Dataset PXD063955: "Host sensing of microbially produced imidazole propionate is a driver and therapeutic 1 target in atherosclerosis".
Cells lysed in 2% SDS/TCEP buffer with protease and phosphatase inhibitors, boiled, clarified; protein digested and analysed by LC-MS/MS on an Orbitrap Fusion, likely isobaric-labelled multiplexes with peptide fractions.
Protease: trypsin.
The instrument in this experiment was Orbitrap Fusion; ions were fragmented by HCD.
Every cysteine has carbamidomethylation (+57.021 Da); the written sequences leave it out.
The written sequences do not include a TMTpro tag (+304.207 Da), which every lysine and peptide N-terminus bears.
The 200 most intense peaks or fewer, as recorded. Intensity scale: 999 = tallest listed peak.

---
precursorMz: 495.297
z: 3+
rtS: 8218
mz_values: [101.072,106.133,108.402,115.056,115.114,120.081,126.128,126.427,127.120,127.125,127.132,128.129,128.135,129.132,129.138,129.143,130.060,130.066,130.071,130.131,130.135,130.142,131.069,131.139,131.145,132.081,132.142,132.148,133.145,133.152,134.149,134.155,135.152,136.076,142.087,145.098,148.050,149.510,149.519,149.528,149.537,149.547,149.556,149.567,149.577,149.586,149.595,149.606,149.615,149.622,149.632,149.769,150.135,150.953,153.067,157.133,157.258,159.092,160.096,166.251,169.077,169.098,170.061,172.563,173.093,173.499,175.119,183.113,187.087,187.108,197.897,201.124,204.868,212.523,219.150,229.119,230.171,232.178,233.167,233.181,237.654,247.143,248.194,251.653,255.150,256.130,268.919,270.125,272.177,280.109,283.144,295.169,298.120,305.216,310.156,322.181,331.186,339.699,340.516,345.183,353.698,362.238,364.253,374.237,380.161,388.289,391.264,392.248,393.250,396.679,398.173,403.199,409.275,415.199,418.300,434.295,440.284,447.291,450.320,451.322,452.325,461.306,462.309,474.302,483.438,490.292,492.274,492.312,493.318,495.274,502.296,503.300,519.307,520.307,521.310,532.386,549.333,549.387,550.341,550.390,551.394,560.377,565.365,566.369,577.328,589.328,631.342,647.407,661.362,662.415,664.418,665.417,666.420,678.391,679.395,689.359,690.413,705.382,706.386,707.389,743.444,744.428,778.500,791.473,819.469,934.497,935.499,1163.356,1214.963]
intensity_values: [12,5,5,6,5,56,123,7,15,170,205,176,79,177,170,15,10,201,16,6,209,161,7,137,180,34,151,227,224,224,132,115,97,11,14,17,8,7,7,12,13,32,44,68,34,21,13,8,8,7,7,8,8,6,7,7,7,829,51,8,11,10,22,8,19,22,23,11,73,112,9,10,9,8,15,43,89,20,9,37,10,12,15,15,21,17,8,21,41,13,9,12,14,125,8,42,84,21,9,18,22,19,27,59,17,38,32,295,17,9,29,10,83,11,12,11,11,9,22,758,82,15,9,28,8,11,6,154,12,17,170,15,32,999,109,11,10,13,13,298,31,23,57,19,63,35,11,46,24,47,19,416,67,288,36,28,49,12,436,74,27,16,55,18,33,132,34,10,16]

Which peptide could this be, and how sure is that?
SQWLDVK - 0.99

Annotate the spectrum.
- 451.32: y1
- 550.39: y2
- 665.42: y3
- 778.50: y4
- 392.25: b1
- 520.31: b2
- 706.39: b3
- 819.47: b4
- 934.50: b5
- 434.30: y1-17
- 647.41: y3-18
- 502.30: b2-18
- 689.36: b3-17
- 364.25: a1
- 492.31: a2
- 678.39: a3
- 791.47: a4
- 201.12: int(LD-28)
- 229.12: int(LD)
- 415.20: int(WLD)
- 101.07: imm. Q
- 159.09: imm. W
- 305.22: cleaved tag
- 126.13: reporter ion
- 127.12: reporter ion
- 127.13: reporter ion
- 127.13: reporter ion
- 128.13: reporter ion
- 128.14: reporter ion
- 129.13: reporter ion
- 129.14: reporter ion
- 129.14: reporter ion
- 130.13: reporter ion
- 130.14: reporter ion
- 130.14: reporter ion
- 131.14: reporter ion
- 131.15: reporter ion
- 132.14: reporter ion
- 132.15: reporter ion
- 133.15: reporter ion
- 133.15: reporter ion
- 134.15: reporter ion
- 134.16: reporter ion
- 135.15: reporter ion
- 160.10: imm. W+i
- 393.25: b1+i
- 452.33: y1+i
- 493.32: a2+i
- 503.30: b2-18+i
- 521.31: b2+i
- 551.39: y2+i
- 666.42: y3+i
- 679.40: a3+i
- 707.39: b3+i
- 935.50: b5+i

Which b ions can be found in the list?
b1, b2, b3, b4 and b5.

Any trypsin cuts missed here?
None were missed.

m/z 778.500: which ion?
m/z 778.500 is y4: the last 4 residues (LDVK), charge 1+.